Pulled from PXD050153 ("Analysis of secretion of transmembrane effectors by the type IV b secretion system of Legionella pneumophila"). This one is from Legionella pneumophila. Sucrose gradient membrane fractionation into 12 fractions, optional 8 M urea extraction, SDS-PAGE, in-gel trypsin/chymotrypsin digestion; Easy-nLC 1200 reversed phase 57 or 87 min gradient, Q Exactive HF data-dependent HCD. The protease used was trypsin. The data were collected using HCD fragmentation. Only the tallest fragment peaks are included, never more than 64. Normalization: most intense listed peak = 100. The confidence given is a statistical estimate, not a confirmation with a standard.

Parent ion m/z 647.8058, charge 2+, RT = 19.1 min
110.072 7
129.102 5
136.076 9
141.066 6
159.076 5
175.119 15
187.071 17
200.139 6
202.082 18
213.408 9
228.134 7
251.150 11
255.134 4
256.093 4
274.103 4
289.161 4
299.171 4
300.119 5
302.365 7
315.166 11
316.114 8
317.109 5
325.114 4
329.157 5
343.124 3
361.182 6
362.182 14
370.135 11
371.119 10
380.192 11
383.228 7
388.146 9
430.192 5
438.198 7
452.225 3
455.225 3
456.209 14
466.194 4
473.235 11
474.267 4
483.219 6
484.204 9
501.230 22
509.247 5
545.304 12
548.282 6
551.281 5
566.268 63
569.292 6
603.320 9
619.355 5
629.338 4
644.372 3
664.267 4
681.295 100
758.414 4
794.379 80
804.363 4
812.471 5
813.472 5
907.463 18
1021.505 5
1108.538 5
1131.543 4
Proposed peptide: ADSNLIDGGYNR
Estimated confidence: 99%
Precursor error: +1.6 ppm | Explained intensity: 68% | Cleavages seen: 10 of 11 | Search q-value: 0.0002 | Precursor neutral mass: 1293.597 Da | Peptide ends: one end was not made by the enzyme | Order not fixed by the main ion series: A1-D2
Peak labels:
| m/z | ion |
|---|---|
| 681.295 | y6 |
| 794.379 | y7 |
| 566.268 | y5 |
| 501.230 | b5 |
| 907.463 | y8 |
| 202.082 | int. SN |
| 187.071 | b2 |
| 175.119 | y1 |
| 473.235 | a5 |
| 315.166 | int. SNL |
| 370.135 | b4-H2O |
| 371.119 | b4-NH3 |
| 136.076 | imm(Y) |
| 388.146 | b4 |
| 484.204 | b5-NH3 |
| 228.134 | int. NL |
| 200.139 | int. NL-CO |
| 483.219 | b5-H2O |
| 159.076 | a2 |
| 509.247 | y4 |
| 1021.505 | y9 |
| 430.192 | int. DSNL |
| 317.109 | int. DSN |
| 1108.538 | y10 |
| 289.161 | y2 |
| 256.093 | b3-H2O |
| 274.103 | b3 |
| 664.267 | y6-NH3 |
| 452.225 | y3 |